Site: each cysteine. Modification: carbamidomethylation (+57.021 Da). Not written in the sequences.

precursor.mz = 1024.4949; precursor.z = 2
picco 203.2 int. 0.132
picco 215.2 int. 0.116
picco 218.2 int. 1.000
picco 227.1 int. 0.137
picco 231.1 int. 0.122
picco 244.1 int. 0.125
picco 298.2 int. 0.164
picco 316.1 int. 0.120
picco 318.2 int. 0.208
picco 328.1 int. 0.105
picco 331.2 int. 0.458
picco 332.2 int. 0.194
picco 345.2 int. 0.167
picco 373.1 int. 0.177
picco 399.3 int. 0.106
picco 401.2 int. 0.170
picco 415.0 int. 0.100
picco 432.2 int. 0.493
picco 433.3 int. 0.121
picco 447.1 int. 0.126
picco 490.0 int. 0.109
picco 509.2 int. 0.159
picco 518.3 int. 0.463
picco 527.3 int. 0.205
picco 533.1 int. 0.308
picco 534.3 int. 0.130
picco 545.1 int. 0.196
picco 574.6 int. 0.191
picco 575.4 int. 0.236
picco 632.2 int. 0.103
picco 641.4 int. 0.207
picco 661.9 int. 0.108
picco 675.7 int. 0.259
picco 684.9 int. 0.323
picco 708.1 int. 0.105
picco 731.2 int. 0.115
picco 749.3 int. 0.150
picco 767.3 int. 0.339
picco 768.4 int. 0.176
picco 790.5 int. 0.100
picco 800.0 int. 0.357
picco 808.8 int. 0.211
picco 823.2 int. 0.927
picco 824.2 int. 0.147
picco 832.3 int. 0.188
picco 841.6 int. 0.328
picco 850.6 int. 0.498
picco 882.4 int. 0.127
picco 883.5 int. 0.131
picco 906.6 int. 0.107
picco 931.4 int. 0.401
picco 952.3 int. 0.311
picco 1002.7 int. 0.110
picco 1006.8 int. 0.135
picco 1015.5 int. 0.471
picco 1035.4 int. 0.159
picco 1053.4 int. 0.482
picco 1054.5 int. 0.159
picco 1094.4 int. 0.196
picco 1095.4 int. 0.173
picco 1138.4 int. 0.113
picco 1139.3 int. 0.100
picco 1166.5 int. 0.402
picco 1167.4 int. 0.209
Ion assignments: 218.2 y2; 227.1 b2-17; 244.1 b2; 331.2 y3; 345.2 a3; 373.1 b3; 432.2 y4; 433.3 y4 M+1; 527.3 b5-18 or b9(2+); 533.1 y5; 545.1 b5; 641.4 b11(2+); 684.9 b12(2+); 767.3 y7; 768.4 y7 M+1; 823.2 b7; 824.2 b7 M+1; 882.4 y8; 952.3 b8; 1015.5 precursor-18(2+); 1035.4 b9-18; 1053.4 b9; 1054.5 b9 M+1; 1166.5 b10; 1167.4 b10 M+1
Peptide matches:
- SREATYDETIDSFTTIAK (confidence 0.99)
Elemental formula: C88H138N22O34
Error: +0.3 ppm
Share of listed intensity explained: 53%
Cleavages seen: 13 of 17
Source protein: Fe(3+)-citrate-binding protein YfmC (yfmC, O34348)
Organism: Bacillus subtilis
Observed mass: 2046.975 Da
Order taken from the database: S1-R2, A4-T5, Y6-D7, A17-K18

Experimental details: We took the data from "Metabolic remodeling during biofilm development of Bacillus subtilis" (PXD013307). Source species: Bacillus subtilis subsp. subtilis NCIB 3610 = ATCC 6051 = DSM 10. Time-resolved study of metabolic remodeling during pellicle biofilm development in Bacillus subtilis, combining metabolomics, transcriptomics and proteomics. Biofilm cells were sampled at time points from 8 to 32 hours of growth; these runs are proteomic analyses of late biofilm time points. Sample conditions: strain: NCIB 3610; material: pellicle biofilm cells; time: 28 h. Digestion protease: trypsin. Method used for fragmentation: HCD. Expect fragment mass errors of up to 0.5 m/z.